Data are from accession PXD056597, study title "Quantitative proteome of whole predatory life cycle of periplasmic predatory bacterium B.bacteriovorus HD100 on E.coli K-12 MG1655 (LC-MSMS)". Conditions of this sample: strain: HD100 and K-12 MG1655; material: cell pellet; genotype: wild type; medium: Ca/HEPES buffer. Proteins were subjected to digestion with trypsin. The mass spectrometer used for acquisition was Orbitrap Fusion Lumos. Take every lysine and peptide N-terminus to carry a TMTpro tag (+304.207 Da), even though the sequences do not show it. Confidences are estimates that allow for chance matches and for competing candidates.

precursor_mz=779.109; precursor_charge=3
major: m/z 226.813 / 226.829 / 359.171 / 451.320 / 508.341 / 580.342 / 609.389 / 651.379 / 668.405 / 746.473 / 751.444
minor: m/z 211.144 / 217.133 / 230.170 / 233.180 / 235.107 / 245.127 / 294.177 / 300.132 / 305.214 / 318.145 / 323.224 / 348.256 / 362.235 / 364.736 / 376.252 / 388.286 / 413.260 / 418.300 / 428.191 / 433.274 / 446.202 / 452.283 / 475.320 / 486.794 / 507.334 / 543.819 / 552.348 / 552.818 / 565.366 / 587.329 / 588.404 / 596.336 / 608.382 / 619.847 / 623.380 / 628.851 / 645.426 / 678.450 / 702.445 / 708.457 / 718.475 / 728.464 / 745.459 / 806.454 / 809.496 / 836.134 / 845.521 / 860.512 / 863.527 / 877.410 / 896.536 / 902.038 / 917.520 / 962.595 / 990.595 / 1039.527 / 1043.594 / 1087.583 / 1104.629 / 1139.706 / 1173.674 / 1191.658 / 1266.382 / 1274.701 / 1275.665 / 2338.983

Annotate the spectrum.
y1+ +K 451.320, y2+ +G 508.341, y3+ +T 609.389, y4+ +V 708.457, y6+ +ST 896.536, b1+ +G 362.235, b2+ +L 475.320, b3+ +L 588.404, b4+ +G 645.426, b5+ +T 746.473, b7+ +PF 990.595, b8+ +N 1104.629, b9+ +S 1191.658, b5-H2O+ 728.464, b10-H2O+ 1274.701, a5+ 718.475, a7+ 962.595, int(PF-CO) 217.133, int(FS) 235.107, int(PF) 245.127, int(PFN) 359.171, int(PFNS) 446.202, intact tag 305.214

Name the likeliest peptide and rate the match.
GLLGTPFNSTFSTVTGK, 99%

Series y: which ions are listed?
y1, y2, y3, y4 and y6.

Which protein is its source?
ABC transporter substrate-binding protein (Bd1982, Q6MLM5), residues 249 to 265.